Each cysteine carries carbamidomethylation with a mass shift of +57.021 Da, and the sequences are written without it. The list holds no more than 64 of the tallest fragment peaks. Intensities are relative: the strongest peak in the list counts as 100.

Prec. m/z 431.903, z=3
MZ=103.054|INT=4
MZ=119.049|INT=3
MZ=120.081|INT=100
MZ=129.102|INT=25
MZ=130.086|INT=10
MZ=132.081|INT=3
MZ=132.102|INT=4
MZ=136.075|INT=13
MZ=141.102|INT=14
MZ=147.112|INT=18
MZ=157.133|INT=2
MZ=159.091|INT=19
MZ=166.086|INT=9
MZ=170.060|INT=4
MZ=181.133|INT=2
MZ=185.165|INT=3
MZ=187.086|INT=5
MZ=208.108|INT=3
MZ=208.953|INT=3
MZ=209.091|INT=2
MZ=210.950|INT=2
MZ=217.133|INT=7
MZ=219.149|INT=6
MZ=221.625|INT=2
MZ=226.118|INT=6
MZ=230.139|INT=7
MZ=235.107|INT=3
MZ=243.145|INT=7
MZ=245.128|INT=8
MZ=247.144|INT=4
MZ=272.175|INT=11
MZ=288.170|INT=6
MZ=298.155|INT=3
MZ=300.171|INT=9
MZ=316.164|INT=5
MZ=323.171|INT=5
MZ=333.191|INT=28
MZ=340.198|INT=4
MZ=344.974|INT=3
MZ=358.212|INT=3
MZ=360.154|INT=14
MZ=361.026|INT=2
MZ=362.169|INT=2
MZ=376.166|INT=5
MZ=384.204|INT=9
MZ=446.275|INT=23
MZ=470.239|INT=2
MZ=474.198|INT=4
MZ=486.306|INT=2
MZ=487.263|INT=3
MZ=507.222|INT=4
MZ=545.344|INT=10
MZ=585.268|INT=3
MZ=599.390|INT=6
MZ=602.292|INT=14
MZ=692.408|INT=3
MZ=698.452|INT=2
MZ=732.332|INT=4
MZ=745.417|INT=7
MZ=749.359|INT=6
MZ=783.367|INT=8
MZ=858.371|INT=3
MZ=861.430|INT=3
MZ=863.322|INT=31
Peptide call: KNPFDFVLWK
Certainty: very strong, 99%
Other contenders: none
Elemental formula: C65H92N14O14 | Theoretical neutral mass: 1292.6917 Da | Intensity explained: 67% | Cleavages seen: 8 of 9
Peak assignments: 120.081 imm F; 129.102 y(1)-H2O; 130.086 y(1)-NH3; 147.112 y(1); 159.091 imm W; 217.133 internal-PF-CO; 219.149 internal-FV-CO; 226.118 b(2)-NH3; 243.145 b(2); 245.128 internal-PF; 247.144 internal-FV; 272.175 internal-LW-CO; 300.171 internal-LW; 316.164 y(2)-NH3; 323.171 b(3)-NH3; 333.191 y(2); 340.198 b(3); 360.154 internal-PFD; 362.169 internal-DFV; 446.275 y(3); 470.239 b(4)-NH3; 474.198 internal-NPFD; 487.263 b(4); 507.222 internal-PFDF; 545.344 y(4); 585.268 b(5)-NH3; 602.292 b(5); 692.408 y(5); 732.332 b(6)-NH3; 749.359 b(6)

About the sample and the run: Proteolytic enzyme: trypsin. What were the spectra measured on? Q Exactive. Fragments with a clear isotope pattern were recalculated as singly charged ions.